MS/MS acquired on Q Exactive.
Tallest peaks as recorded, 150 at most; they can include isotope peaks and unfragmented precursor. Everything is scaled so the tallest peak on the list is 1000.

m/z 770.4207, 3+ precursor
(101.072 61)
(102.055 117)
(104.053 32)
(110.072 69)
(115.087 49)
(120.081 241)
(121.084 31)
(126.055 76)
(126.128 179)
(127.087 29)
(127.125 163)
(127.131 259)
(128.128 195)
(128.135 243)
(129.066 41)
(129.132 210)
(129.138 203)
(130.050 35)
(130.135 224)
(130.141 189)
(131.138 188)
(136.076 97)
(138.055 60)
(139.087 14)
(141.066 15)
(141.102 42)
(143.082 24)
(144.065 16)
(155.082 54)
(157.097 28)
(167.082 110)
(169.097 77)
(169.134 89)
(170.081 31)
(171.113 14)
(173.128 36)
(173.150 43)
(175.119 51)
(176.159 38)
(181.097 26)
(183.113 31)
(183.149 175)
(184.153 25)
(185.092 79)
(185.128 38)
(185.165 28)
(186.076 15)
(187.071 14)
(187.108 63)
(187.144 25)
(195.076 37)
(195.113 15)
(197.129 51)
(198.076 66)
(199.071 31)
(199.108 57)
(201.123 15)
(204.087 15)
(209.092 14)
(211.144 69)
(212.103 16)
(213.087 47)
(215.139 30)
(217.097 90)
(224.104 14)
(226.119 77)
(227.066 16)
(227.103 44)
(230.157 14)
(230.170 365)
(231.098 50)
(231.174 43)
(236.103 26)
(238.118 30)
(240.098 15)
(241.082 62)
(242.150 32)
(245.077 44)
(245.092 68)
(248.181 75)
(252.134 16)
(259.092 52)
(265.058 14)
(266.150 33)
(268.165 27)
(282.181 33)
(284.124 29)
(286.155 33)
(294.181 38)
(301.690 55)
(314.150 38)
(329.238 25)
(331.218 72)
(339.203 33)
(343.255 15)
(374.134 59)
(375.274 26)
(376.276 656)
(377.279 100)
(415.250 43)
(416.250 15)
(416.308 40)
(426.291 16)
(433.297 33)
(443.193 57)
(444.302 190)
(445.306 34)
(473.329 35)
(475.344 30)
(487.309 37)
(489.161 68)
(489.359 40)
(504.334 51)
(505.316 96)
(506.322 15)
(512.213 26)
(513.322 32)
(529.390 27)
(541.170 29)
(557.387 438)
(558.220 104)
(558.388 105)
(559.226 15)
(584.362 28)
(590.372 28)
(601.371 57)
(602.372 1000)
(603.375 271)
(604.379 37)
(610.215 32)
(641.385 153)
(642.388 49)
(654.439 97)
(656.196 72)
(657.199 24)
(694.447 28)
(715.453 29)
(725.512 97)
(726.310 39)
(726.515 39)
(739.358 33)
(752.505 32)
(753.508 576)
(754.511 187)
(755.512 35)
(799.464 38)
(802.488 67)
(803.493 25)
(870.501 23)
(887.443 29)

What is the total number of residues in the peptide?
The peptide has 16 residues.

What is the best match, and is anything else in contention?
{"[+229.1629]-TLLPVPS[+79.9663]FEDVSIPEK[+229.1629]": "probable"}

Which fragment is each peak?
| m/z | ion |
|---|---|
| 602.372 | y3 |
| 376.276 | y1 |
| 753.508 | b5 |
| 557.387 | b3 |
| 230.170 | tag ion |
| 603.375 | y3 isotope |
| 127.131 | reporter ion |
| 128.135 | reporter ion |
| 120.081 | imm F |
| 130.135 | reporter ion |
| 129.132 | reporter ion |
| 129.138 | reporter ion |
| 128.128 | reporter ion |
| 444.302 | b2 |
| 130.141 | reporter ion |
| 131.138 | reporter ion |
| 754.511 | b5 isotope |
| 126.128 | reporter ion |
| 183.149 | internal LP-CO |
| 127.125 | reporter ion |
| 102.055 | imm E |
| 558.388 | b3 isotope |
| 377.279 | y1 isotope |
| 725.512 | a5 |
| 654.439 | b4 |
| 505.316 | y2 |
| 169.134 | internal PV-CO |
| 169.097 | internal VS-H2O |
| 656.196 | internal PS[+79.9663]FED |
| 331.218 | b1 |
| 211.144 | internal LP |
| 802.488 | y5 |
| 187.108 | internal VS |
| 199.108 | internal PE-CO |
| 301.690 | y3^2+ |
| 197.129 | internal PV |
| 245.077 | internal ED |
| 227.103 | internal PE |
| 231.174 | tag ion isotope |
| 416.308 | a2 |
| 726.515 | a5 isotope |
| 294.181 | internal PVP |
| 604.379 | y3 2nd isotope |
| 487.309 | y2-H2O |
| 173.128 | internal SI-CO |
| 755.512 | b5 2nd isotope |
| 445.306 | b2 isotope |
| 121.084 | imm F isotope |
| 183.113 | internal SI-H2O |
| 541.170 | internal PS[+79.9663]FE |
| 715.453 | y4 |
| 584.362 | y3-H2O |
| 529.390 | a3 |
| 184.153 | internal LP-CO isotope |
| 803.493 | y5 isotope |
| 657.199 | internal PS[+79.9663]FED isotope |
| 426.291 | b2-H2O |
| 227.066 | internal ED-H2O |
| 201.123 | internal SI |
| 506.322 | y2 isotope |
| 265.058 | internal PS[+79.9663] |
| 209.092 | internal PE-H2O |

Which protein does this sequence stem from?
Large ribosomal subunit protein uL16m (MRPL16, Q9NX20), residues 32 to 47.

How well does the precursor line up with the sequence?
The error is +1.3 ppm relative to the theoretical m/z of 770.4197.

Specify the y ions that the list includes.
y1, y2, y3, y4 and y5.